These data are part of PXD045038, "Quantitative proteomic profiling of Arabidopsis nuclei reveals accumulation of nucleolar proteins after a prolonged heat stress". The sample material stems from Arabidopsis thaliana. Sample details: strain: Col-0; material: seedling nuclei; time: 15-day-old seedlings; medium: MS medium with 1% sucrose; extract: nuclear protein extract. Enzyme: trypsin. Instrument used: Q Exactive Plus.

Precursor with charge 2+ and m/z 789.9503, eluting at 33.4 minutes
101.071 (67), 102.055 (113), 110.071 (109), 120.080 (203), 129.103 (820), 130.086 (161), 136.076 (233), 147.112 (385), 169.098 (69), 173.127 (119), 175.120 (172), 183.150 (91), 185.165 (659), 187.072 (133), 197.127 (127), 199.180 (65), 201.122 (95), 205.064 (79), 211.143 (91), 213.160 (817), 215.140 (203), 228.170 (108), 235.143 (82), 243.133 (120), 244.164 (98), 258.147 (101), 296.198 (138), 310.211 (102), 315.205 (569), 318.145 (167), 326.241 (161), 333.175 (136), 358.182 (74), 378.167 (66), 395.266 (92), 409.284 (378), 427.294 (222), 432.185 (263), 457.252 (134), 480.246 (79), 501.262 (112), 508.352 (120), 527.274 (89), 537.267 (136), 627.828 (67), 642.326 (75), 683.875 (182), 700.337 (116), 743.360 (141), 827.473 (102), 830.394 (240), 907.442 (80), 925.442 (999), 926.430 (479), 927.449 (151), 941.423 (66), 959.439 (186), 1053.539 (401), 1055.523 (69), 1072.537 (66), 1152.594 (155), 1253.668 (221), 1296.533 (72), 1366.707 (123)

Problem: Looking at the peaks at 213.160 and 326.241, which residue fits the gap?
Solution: A gap of 113.081 fits leucine or isoleucine (L/I), residue mass 113.084.

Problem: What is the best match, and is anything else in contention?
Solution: VLLTVKPQYGFGEK
Probability: 0.99

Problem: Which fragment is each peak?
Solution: 147.112 is y1; 333.175 is y3; 480.246 is y4; 537.267 is y5; 700.337 is y6; 925.442 is y8; 1053.539 is y9; 527.274 is y9^2; 1152.594 is y10; 1253.668 is y11; 683.875 is y12^2; 213.160 is b2; 326.241 is b3; 427.294 is b4; 129.103 is y1-H2O; 130.086 is y1-NH3; 258.147 is y2-H2O; 907.442 is y8-H2O; 409.284 is b4-H2O; 508.352 is b5-H2O; 185.165 is a2; 173.127 is int. TV-CO; 187.072 is int. GE; 197.127 is int. LT-H2O; 201.122 is int. TV; 215.140 is int. LT; 228.170 is int. VK; 101.071 is imm. Q; 102.055 is imm. E; 120.080 is imm. F; 136.076 is imm. Y

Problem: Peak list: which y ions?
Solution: y1, y3, y4, y5, y6, y8, y9, y10, y11 and y12.

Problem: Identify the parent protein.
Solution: Peptidyl-prolyl cis-trans isomerase FKBP62 (FKBP62, Q38931), residues 222 to 235 (not unique: other genes encoding it, 3).